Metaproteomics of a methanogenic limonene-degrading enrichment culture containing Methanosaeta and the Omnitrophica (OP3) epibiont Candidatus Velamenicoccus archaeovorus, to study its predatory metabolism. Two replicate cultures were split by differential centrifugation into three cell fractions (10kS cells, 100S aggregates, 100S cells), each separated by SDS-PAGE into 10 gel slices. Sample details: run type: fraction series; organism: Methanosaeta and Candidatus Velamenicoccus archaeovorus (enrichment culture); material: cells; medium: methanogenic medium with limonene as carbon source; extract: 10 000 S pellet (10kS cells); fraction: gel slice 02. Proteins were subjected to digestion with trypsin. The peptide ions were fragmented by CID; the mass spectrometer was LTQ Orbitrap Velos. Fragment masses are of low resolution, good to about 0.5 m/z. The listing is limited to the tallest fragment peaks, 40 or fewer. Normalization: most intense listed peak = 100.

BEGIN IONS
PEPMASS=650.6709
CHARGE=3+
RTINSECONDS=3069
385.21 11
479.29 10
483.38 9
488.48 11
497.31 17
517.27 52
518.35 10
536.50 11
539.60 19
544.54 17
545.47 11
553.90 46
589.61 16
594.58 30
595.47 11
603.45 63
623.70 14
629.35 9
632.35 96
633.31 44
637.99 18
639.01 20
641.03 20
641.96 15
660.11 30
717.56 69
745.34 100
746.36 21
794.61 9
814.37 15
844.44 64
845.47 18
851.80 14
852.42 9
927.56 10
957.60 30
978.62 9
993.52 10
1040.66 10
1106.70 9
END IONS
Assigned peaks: 517.27 is y5, 632.35 is y6 +D, 745.34 is y7 +L, 844.44 is y8 +V, 957.60 is y9 +L, 479.29 is y9^2, 385.21 is b4, 993.52 is b9, 497.31 is b9^2, 1106.70 is b10 +L, 553.90 is b10^2, 603.45 is b11^2 +V, 660.11 is b12^2 +L, 717.56 is b13^2 +D, 794.61 is b15^2 +PG, 851.80 is b16^2 +D, 488.48 is b9-H2O^2, 518.35 is y5 M+1, 633.31 is y6 M+1, 746.36 is y7 M+1, 845.47 is y8 M+1
Best match: AGKQPYNSFLVLDPGDTK
Certainty: fairly confident, 90%
Mods: none
Explained intensity: 73%
Bonds covered: 8 of 17
Measured neutral mass: 1948.991 Da
Residues the ladder does not order: A1-Q4, P5-F9, P14-G15, T17-K18